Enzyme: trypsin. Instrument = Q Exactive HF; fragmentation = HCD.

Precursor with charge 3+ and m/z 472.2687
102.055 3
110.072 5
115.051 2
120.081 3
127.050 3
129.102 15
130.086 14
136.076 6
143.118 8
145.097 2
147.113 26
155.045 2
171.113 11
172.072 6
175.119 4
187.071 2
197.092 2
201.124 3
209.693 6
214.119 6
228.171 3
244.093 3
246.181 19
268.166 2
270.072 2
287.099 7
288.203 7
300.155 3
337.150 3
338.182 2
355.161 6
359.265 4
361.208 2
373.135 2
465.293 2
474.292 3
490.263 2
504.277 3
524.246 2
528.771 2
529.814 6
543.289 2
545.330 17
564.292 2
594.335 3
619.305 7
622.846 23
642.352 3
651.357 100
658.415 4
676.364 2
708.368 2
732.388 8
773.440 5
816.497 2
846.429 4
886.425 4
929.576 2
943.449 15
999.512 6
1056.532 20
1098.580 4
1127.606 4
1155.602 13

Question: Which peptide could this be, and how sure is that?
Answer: {"LGGEELTRAEIVK": 0.99}

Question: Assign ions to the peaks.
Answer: 102.06 [imm(E)], 115.05 [internal-GG], 129.10 [y1-H2O], 130.09 [y1-NH3], 143.12 [a2], 147.11 [y1], 171.11 [b2], 187.07 [internal-GE], 228.17 [y2-H2O], 244.09 [internal-GGE], 246.18 [y2], 359.27 [y3], 373.14 [internal-GGEE], 465.29 [y8++], 528.77 [b10++], 529.81 [y9++], 594.34 [y10++], 622.85 [y11++], 642.35 [y12-H2O++], 651.36 [y12++], 816.50 [y7], 929.58 [y8], 1056.53 [b10]

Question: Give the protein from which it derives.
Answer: Elongation factor G (fusA, Q0K611), residues 238 to 250.

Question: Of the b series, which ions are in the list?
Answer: b2 and b10.